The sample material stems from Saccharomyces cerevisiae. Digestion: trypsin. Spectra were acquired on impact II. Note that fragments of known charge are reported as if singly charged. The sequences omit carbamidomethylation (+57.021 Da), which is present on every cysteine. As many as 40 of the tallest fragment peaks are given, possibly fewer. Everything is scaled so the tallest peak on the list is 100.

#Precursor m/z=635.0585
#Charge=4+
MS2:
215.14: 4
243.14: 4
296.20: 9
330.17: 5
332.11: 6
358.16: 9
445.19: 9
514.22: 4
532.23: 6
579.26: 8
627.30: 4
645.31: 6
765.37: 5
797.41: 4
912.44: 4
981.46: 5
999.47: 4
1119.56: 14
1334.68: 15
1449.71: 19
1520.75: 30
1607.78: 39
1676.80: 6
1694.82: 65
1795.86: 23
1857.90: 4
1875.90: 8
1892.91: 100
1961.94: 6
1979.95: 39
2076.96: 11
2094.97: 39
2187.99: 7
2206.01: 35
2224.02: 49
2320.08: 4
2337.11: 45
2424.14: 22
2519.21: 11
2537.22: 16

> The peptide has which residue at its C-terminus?
That is lysine (K).

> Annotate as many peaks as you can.
- y18, 1892.91
- y16, 1694.82
- y21, 2224.02
- y22, 2337.11
- y15, 1607.78
- y20, 2094.97
- y19, 1979.95
- y21-H2O, 2206.01
- y14, 1520.75
- y17, 1795.86
- y23, 2424.14
- y13, 1449.71
- parent, 2537.22
- y12, 1334.68
- y10, 1119.56
- y20-H2O, 2076.96
- b3-H2O, 296.20
- SIED internal, 445.19
- IED internal, 358.16
- y18-NH3, 1875.90
- y5, 579.26
- y19-H2O, 1961.94
- b6, 645.31
- y16-H2O, 1676.80
- y7, 765.37
- SIE internal, 330.17
- y22-NH3, 2320.08
- IE internal, 243.14
- IE-CO internal, 215.14
- b6-H2O, 627.30
- b10-H2O, 999.47
- b9-H2O, 912.44

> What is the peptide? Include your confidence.
LSIEDSPTSSADSKPKESVSSEEK 99%

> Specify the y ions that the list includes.
y5, y7, y10, y12, y13, y14, y15, y16, y17, y18, y19, y20, y21, y22 and y23.

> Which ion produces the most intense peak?
That peak, m/z 1892.91, is y18: the last 18 residues (PTSSADSKPKESVSSEEK), charge 1+.

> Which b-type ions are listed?
b6.